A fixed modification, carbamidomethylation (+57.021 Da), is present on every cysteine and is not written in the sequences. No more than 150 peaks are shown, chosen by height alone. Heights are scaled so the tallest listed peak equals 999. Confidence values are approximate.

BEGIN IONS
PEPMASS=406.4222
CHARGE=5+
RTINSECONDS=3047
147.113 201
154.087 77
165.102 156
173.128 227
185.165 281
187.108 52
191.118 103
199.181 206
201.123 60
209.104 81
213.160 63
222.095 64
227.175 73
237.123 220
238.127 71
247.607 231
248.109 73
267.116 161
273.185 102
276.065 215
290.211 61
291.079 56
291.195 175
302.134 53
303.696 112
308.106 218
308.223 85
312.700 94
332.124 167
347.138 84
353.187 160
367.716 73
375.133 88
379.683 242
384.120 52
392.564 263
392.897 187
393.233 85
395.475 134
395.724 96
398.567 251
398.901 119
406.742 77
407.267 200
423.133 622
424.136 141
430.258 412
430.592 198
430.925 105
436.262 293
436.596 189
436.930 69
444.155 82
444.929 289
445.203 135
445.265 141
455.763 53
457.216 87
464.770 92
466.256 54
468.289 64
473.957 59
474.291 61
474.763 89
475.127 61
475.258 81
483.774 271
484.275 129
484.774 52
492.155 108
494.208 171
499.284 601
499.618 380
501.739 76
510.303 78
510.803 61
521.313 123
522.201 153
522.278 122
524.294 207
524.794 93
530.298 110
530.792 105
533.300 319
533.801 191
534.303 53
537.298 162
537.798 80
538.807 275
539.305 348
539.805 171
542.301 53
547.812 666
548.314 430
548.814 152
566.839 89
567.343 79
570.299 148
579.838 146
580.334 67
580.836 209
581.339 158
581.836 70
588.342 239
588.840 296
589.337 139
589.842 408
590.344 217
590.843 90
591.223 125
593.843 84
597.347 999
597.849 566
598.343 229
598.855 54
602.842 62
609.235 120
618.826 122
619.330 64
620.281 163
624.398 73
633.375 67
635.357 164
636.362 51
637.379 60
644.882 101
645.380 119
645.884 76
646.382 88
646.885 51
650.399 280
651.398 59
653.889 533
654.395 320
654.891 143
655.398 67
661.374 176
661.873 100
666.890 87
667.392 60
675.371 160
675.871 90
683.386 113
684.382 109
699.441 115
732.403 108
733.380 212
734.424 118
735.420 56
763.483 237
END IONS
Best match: FCDVSLLVQGRELRAHK
How sure: secure
PTMs: only the fixed ones
Chemical formula: C88H146N28O25S
Bond coverage: 9 of 16
From protein: Zinc finger and BTB domain-containing protein 9 (ZBTB9, Q96C00)
Protein's organism: Homo sapiens
Neutral mass: 2027.075 Da
Order not shown by the fragments: F1-C2, Q9-E12, L13-H16
Labelled peaks: y_1 +K = 147.113, y_5 = 624.398, y_5^2 = 312.700, y_9^2 = 547.812, y_10^2 +V = 597.347, y_10^3 = 398.567, y_11^2 +L = 653.889, y_11^3 = 436.262, y_12^3 +L = 473.957, b_2 +FC = 308.106, b_3 +D = 423.133, b_4 +V = 522.201, b_5 +S = 609.235, y_9-H2O^2 = 538.807, y_10-H2O^2 = 588.342, y_11-H2O^2 = 644.882, y_11-NH3^2 = 645.380, b_5-H2O = 591.223, a_4 = 494.208, int(DVS) = 302.134, int(CDV) = 375.133, y_10^3 iso1 = 398.901, b_3 iso1 = 424.136, y_11^3 iso1 = 436.596, y_11^3 iso2 = 436.930, y_12^3 iso1 = 474.291, y_9-H2O^2 iso1 = 539.305, y_9-H2O^2 iso2 = 539.805, y_9^2 iso1 = 548.314, y_9^2 iso2 = 548.814, y_10-H2O^2 iso1 = 588.840, y_10-H2O^2 iso2 = 589.337, y_10^2 iso1 = 597.849, y_11-NH3^2 iso1 = 645.884, y_11-NH3^2 iso2 = 646.382, y_11-NH3^2 iso3 = 646.885, y_11^2 iso1 = 654.395, y_11^2 iso2 = 654.891, y_11^2 iso3 = 655.398

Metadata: This sample is of Homo sapiens origin. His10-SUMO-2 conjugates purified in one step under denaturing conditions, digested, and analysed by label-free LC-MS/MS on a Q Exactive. The peptides come from proteins digested with trypsin. Dissociation method: HCD.